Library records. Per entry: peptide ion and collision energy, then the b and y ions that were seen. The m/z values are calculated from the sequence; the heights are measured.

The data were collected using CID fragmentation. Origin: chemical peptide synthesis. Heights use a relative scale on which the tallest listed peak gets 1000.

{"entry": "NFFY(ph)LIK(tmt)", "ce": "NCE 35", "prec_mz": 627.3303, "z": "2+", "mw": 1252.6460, "Mz": [262.119, 376.276, 409.187, 489.360, 496.775, 570.309, 602.444, 652.217, 765.301, 845.474, 878.385, 992.542], "int": [90, 1000, 170, 380, 840, 190, 360, 120, 180, 290, 150, 100], "label": ["b_2", "y_1", "b_3", "y_2", "y_5^2+", "y_6^2+", "y_3", "b_4", "b_5", "y_4", "b_6", "y_5"]}

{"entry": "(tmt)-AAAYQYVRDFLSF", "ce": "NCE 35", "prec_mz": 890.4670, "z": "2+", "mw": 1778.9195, "Mz": [301.207, 372.244, 442.237, 443.282, 513.271, 576.822, 606.345, 628.298, 634.335, 669.330, 704.848, 707.869, 734.403, 764.411, 784.399, 807.927, 897.467, 996.535, 1152.636, 1174.589, 1267.663, 1337.652, 1408.690, 1479.727, 1527.816], "int": [91, 156, 65, 39, 26, 143, 156, 26, 1000, 13, 117, 377, 156, 597, 208, 325, 91, 143, 26, 52, 52, 130, 52, 26, 26], "label": ["b_1", "b_2", "y_7^2+", "b_3", "y_4", "b_8^2+", "b_4", "y_5", "b_9^2+", "y_10^2+", "y_11^2+", "b_10^2+", "b_5", "b_11^2+", "y_6", "b_12^2+", "b_6", "b_7", "b_8", "y_9", "b_9", "y_10", "y_11", "y_12", "b_11"]}

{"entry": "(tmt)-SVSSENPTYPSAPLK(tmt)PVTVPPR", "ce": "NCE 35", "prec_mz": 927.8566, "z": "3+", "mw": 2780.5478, "Mz": [272.172, 317.202, 369.224, 416.271, 468.293, 503.303, 561.863, 569.341, 590.335, 618.406, 666.932, 668.409, 702.450, 719.377, 745.966, 765.462, 794.493, 833.420, 876.024, 975.075, 1009.054, 1031.521, 1032.096, 1057.580, 1096.617, 1107.115, 1122.720, 1140.134, 1157.638, 1183.650, 1194.584, 1207.173, 1233.184, 1235.804, 1255.699, 1291.637, 1304.225, 1332.856, 1378.669, 1403.894, 1449.706, 1490.926, 1587.978, 1751.042], "int": [12, 36, 155, 71, 36, 95, 143, 48, 95, 36, 1000, 179, 238, 357, 119, 536, 679, 786, 512, 274, 238, 333, 167, 71, 36, 36, 95, 107, 143, 143, 417, 143, 71, 12, 24, 36, 179, 548, 95, 48, 131, 48, 655, 24], "label": ["y_2", "b_1", "y_3", "b_2", "y_4", "b_3", "y_8^2+", "y_5", "b_4", "y_9^2+", "y_10^2+", "y_6", "y_11^2+", "b_5", "y_12^2+", "y_7", "y_13^2+", "b_6", "y_14^2+", "y_16^2+", "b_15^2+", "b_8", "y_17^2+", "b_16^2+", "y_18^2+", "b_17^2+", "y_8", "y_19^2+", "b_18^2+", "y_20^2+", "b_9", "b_19^2+", "y_21^2+", "y_9", "b_20^2+", "b_10", "b_21^2+", "y_10", "b_11", "y_11", "b_12", "y_12", "y_13", "y_14"]}

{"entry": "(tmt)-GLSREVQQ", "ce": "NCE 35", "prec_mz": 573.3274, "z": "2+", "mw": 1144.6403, "Mz": [275.135, 287.192, 322.208, 330.177, 373.693, 374.203, 386.729, 400.276, 430.235, 436.264, 487.308, 500.293, 503.246, 643.409, 659.347, 746.379, 772.451, 859.463, 871.520, 999.578], "int": [40, 70, 120, 20, 60, 40, 180, 170, 10, 220, 130, 1000, 120, 40, 30, 70, 40, 50, 70, 100], "label": ["y_2", "b_1", "b_4^2+", "y_5^2+", "y_6^2+", "y_3", "b_5^2+", "b_2", "y_7^2+", "b_6^2+", "b_3", "b_7^2+", "y_4", "b_4", "y_5", "y_6", "b_5", "y_7", "b_6", "b_7"]}

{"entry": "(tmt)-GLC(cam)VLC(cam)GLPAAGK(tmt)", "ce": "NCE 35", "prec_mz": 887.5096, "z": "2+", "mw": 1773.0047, "Mz": [287.192, 376.276, 400.276, 433.297, 504.334, 558.326, 560.306, 575.371, 607.860, 659.375, 672.424, 687.875, 744.417, 772.459, 785.508, 842.530, 932.490, 989.511, 1002.560, 1102.595, 1115.644, 1199.648, 1214.713, 1270.685, 1341.722, 1374.744, 1398.744, 1487.828], "int": [40, 150, 100, 100, 110, 20, 180, 50, 10, 250, 1000, 20, 90, 210, 60, 400, 180, 260, 200, 540, 250, 20, 90, 60, 50, 80, 100, 10], "label": ["b_1", "y_1", "b_2", "y_2", "y_3", "y_9^2+", "b_3", "y_4", "y_10^2+", "b_4", "y_5", "y_11^2+", "y_12^2+", "b_5", "y_6", "y_7", "b_6", "b_7", "y_8", "b_8", "y_9", "b_9", "y_10", "b_10", "b_11", "y_11", "b_12", "y_12"]}

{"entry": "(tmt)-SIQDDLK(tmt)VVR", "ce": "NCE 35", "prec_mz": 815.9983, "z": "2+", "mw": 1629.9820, "Mz": [317.202, 422.303, 430.286, 479.816, 558.345, 673.372, 679.408, 728.942, 730.514, 788.399, 843.598, 958.625, 1073.652, 1201.710, 1314.794, 1456.878], "int": [83, 42, 42, 42, 83, 583, 125, 250, 83, 1000, 625, 500, 83, 83, 83, 167], "label": ["b_1", "y_5^2+", "b_2", "y_6^2+", "b_3", "b_4", "b_8^2+", "b_9^2+", "y_4", "b_5", "y_5", "y_6", "y_7", "y_8", "y_9", "b_9"]}